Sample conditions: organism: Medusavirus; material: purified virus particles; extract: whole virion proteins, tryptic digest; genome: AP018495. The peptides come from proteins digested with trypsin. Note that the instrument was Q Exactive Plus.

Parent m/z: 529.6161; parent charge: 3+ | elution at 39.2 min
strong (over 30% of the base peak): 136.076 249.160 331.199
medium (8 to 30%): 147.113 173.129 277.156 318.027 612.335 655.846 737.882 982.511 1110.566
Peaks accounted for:
imm(Y): 136.076
a2: 249.160
y3: 331.199
y11^2: 612.335
y8: 982.511
y10: 1110.566
y12^2: 655.846
b2: 277.156
y1: 147.113
Top hit: LYSLGAHLHYTPSK
Probability: 90%
Alternatives: none
PTMs: none | Molecular formula: C74H111N19O20 | Error: +0.8 ppm | Intensity explained: 88% | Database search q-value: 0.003